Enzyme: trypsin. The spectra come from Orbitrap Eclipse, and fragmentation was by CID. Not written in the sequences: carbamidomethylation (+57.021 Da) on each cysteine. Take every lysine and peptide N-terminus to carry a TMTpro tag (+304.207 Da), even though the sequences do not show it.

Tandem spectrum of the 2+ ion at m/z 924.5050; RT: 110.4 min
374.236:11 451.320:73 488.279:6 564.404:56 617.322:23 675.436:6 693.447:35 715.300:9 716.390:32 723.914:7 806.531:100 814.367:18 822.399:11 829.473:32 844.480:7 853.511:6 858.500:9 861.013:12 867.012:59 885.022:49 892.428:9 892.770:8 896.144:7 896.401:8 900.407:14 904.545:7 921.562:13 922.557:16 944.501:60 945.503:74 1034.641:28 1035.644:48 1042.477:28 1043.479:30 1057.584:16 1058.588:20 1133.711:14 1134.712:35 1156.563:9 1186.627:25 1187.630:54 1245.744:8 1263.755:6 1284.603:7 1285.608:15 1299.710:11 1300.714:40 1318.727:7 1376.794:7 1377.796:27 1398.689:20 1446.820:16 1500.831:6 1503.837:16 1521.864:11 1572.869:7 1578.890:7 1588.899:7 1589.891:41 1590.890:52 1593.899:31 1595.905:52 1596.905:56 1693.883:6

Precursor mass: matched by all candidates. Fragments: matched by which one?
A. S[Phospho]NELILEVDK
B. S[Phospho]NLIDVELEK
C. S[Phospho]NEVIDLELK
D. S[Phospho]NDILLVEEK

C: S[Phospho]NEVIDLELK.

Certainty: 0.99
Peak annotations:
y1 451.32
b2-H3PO4 488.28
y2 564.40
b3-H3PO4 617.32
y3-H2O 675.44
y3 693.45
b3 715.30
b4-H3PO4 716.39
y4 806.53
b4 814.37
b5-H3PO4 829.47
y5 921.56
b6-H3PO4 944.50
y6 1034.64
b6 1042.48
b6 13C 1043.48
b7-H3PO4 1057.58
b7-H3PO4 13C 1058.59
y7 1133.71
b8-H3PO4 1186.63
b8 1284.60
b9-H3PO4 1299.71
y9 1376.79